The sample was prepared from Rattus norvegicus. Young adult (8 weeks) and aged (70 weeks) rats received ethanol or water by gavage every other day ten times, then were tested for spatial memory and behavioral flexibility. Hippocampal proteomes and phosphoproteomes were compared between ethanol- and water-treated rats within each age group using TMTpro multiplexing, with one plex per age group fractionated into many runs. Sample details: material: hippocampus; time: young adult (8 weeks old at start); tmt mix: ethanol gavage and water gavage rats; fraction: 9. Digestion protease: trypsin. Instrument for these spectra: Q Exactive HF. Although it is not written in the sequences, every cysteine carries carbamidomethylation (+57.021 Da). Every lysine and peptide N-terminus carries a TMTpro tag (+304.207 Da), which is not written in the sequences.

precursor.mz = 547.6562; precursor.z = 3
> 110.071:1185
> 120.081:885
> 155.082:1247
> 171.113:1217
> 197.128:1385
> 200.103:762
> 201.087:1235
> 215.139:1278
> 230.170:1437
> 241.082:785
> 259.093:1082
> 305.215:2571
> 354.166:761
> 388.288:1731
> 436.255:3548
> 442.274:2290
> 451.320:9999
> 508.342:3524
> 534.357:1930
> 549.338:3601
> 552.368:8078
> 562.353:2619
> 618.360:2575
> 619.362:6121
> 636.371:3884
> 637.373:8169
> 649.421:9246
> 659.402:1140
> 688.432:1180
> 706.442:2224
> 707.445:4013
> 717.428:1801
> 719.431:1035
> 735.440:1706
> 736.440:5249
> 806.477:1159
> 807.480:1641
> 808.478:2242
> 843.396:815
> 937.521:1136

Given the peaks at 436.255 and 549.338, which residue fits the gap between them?
Gap of 113.083 observed, consistent with residue mass 113.084 for leucine or isoleucine (L/I).

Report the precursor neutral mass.
1639.947 Da = 3 × (m/z − 1.00728).

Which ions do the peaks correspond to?
y1 +K = 451.320, y2 +T = 552.368, y3 +P = 649.421, y4 +G = 706.442, b1 +M = 436.255, b2 +I = 549.338, b3 +S = 636.371, b4 +V = 735.440, b5 +A = 806.477, y2-H2O = 534.357, y4-H2O = 688.432, b3-H2O = 618.360, b4-H2O = 717.428, a4 = 707.445, int GP = 155.082, int VA = 171.113, int AE = 201.087, intact tag = 305.215

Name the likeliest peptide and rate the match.
#1 MISVAEGPTK 99%

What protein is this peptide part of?
MTOR-associated protein MEAK7 (Meak7, A0ABK0LQB5), residues 111 to 120.

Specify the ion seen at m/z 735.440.
m/z 735.440, ion b4, the first 4 residues (MISV), charge 1+.